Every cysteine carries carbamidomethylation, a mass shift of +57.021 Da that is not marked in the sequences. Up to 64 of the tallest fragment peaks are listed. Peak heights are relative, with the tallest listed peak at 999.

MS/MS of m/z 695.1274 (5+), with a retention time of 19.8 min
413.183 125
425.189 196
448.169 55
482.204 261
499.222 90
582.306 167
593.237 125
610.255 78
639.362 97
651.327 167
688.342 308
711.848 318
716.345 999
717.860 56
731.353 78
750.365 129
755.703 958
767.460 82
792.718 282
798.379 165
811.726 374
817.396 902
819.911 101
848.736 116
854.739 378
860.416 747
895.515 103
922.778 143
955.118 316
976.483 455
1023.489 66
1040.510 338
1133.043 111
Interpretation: [Gln->pyro-Glu]-QGQQGQPWEGQGQQGQQGFRDMHQKVEHVR
Certainty: fairly confident, 90%
Precursor error: -0.8 ppm
Explained intensity: 57%
Cleavages seen: 14 of 29
Labelled peaks:
- int. PWE, 413.183
- b5, 482.204
- y9^2, 582.306
- b6-NH3, 593.237
- b6, 610.255
- y5, 639.362
- y16^3, 651.327
- y11^2, 717.860
- y19^3, 755.703
- y6, 767.460
- y20^3, 798.379
- y21^3, 817.396
- y13^2, 819.911
- y22^3, 860.416
- y7, 895.515
- y16^2, 976.483
- y17^2, 1040.510
- y19^2, 1133.043

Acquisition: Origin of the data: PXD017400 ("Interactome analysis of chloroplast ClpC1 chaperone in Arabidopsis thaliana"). The sample originates from Arabidopsis thaliana. The sample: material: rosette leaf, StrepTactin affinity eluate. For digestion, trypsin was used. Instrument of acquisition: Q Exactive.